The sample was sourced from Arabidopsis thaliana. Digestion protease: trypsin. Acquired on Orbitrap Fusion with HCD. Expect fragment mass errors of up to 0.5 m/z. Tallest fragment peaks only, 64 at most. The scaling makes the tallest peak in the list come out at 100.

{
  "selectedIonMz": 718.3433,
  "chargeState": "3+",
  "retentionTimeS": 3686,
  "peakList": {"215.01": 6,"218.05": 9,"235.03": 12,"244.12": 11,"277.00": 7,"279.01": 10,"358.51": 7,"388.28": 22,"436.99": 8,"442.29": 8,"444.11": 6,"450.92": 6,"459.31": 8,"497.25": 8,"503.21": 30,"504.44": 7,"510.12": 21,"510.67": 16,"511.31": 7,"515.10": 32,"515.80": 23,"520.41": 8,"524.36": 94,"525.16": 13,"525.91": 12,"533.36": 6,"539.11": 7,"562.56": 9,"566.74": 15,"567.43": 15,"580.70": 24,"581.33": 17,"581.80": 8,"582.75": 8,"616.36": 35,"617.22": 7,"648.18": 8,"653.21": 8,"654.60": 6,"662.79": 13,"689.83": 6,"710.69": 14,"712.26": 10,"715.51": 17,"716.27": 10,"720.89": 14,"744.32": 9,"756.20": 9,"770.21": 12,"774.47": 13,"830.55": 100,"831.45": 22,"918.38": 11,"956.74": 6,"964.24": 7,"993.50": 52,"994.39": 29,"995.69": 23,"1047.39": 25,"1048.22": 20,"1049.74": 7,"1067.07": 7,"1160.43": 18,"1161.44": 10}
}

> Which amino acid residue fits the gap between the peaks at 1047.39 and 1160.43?
A difference of 113.04 is observed; it matches leucine or isoleucine (L/I), residue mass 113.08.

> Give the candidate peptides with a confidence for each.
DQEHPHSSEIYDVIDGLAK
Confidence: 99%
Next best: none found

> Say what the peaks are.
  218.05 y2+
  388.28 y4+
  503.21 y5+
  616.36 y6+
  715.51 y7+
  358.51 y7++
  830.55 y8+
  993.50 y9+
  497.25 y9++
  244.12 b2+
  510.12 b4+
  744.32 b6+
  918.38 b8+
  1047.39 b9+
  524.36 b9++
  1160.43 b10+
  580.70 b10++
  515.10 b9-H2O++
  617.22 y6+ isotope
  994.39 y9+ isotope
  1048.22 b9+ isotope
  1161.44 b10+ isotope